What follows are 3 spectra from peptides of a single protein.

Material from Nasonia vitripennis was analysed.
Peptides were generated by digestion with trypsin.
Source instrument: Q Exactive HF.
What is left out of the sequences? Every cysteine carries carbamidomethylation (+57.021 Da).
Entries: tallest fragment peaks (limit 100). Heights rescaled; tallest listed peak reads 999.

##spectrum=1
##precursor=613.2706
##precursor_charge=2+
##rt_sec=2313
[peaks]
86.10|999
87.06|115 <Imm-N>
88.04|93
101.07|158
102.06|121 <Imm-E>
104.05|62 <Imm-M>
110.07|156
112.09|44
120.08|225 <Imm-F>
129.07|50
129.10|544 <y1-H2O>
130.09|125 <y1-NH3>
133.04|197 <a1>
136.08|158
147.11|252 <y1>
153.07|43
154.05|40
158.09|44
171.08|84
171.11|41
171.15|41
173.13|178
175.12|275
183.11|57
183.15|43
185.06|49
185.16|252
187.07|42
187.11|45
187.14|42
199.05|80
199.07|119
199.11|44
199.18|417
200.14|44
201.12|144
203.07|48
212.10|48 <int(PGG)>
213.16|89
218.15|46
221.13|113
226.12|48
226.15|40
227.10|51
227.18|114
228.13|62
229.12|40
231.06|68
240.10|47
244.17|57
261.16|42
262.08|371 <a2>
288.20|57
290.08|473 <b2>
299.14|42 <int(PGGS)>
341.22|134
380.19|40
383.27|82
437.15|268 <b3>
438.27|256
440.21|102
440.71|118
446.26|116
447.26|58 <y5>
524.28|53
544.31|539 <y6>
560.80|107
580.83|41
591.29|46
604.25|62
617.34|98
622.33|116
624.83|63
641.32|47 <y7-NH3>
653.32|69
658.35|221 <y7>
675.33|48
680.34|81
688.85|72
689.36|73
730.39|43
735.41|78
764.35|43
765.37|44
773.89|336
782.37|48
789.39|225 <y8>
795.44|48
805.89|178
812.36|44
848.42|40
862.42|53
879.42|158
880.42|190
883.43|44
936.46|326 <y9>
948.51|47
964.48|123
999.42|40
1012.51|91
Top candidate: CEFMNPGGSVK
Confidence: near certain
Next best: none close
Probably mixed in: DDNPEETFTR, 2+, precursor 612.26. Ions: y1 175.12, b2 231.06, y4 524.28, y5 653.32, y6 782.37, y7 879.42

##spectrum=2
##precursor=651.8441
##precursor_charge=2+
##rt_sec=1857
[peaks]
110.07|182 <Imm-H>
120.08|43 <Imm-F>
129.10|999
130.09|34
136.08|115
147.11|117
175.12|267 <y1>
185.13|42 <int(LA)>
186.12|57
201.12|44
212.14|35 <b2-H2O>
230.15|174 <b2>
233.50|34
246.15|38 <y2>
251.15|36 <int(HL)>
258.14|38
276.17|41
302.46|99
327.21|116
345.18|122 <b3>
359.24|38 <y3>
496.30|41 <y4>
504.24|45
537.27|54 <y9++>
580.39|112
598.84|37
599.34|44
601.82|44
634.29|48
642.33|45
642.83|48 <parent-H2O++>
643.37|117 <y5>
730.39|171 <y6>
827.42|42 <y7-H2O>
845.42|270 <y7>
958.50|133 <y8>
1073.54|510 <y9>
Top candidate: TKDIDSFHLAR
Confidence: near certain
Next best: none close

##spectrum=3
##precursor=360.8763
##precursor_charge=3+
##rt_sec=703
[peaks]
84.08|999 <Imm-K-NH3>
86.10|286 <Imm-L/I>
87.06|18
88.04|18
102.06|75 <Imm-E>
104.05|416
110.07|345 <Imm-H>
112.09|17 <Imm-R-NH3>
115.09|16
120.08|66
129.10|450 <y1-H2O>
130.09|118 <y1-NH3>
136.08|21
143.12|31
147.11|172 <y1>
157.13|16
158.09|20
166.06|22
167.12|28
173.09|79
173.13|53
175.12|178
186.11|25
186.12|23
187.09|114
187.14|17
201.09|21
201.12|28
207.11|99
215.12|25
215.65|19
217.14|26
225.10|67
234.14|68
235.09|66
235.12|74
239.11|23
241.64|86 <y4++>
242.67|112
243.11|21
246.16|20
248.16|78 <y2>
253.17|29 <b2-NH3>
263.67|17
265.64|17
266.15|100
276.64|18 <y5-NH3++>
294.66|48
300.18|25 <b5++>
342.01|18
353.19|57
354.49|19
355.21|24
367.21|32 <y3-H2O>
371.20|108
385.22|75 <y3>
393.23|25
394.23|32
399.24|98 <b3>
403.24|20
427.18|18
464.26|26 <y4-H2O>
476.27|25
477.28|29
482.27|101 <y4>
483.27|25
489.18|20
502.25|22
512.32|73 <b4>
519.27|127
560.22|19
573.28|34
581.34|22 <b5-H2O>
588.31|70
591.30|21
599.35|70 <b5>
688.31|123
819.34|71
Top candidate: LRELSPHTK
Confidence: near certain
Next best: none close

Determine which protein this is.
Cystathionine beta-synthase (100115316, A0A7M7GAW2).

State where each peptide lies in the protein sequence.
CEFMNPGGSVK (70-80), LRELSPHTK (229-237), TKDIDSFHLAR (287-297).

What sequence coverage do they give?
Of 499 residues, they cover 31 (6%).